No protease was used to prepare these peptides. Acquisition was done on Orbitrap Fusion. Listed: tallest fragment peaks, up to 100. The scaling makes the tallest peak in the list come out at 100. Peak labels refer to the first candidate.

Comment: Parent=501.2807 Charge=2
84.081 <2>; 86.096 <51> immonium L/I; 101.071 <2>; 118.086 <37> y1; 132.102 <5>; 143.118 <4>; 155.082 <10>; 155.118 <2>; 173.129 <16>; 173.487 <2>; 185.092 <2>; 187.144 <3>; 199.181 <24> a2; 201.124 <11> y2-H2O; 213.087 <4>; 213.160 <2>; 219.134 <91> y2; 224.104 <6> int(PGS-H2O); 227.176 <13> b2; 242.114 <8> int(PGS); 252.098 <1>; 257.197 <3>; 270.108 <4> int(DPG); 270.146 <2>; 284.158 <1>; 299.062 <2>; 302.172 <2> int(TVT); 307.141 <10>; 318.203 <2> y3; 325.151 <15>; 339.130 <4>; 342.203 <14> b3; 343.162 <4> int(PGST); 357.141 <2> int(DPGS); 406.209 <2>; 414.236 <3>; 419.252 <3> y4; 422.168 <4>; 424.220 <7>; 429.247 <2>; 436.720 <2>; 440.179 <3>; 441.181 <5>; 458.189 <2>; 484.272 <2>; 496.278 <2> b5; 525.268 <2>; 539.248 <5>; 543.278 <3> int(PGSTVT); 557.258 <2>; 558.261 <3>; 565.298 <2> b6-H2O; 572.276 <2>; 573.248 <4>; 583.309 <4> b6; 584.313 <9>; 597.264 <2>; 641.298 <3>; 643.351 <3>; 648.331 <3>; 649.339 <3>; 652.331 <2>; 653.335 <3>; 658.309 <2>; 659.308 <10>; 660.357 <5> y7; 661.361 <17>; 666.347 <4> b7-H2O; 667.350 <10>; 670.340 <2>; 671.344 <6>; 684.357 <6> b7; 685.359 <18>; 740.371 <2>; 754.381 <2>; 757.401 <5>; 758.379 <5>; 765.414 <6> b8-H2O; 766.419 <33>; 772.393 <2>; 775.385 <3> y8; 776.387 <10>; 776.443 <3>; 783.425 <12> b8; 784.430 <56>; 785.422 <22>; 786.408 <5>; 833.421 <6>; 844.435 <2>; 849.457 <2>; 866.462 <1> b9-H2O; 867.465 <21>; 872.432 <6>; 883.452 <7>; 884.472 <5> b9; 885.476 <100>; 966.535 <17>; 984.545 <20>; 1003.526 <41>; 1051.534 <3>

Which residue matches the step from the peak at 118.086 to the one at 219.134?
A gap of 101.048 fits threonine (T), residue mass 101.048.

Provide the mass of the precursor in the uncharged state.
From (m/z − 1.00728) × 2 we get 1000.547 Da.

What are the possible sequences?
IIDPGSTVTV
How sure: 0.99

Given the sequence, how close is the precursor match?
Theory gives m/z 501.2793; the error is then +2.8 ppm.

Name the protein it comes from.
Vesicle-associated membrane protein-associated protein A (VAPA, Q9P0L0), residues 67 to 76.

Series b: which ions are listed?
b2, b3, b5, b6, b7, b8 and b9.